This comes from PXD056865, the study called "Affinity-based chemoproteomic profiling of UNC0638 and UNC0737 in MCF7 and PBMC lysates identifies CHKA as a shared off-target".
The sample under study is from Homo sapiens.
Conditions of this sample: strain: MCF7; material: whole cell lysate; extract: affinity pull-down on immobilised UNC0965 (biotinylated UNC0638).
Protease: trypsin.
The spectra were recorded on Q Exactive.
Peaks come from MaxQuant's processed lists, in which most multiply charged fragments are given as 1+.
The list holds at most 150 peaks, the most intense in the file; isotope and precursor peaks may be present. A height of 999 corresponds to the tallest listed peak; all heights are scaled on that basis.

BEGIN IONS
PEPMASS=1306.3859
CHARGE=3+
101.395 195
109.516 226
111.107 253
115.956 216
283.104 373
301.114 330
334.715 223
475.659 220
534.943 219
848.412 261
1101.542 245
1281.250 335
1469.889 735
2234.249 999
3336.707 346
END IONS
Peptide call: EGNASGVSLLEALDTILPPTRPTDKPLRLPLQDVYK
Reliability: low
Neutral mass: 3916.136 Da
Ions assigned:
1469.889,y12
2234.249,y19
1281.250,y22++
301.114,b3
283.104,b3-H2O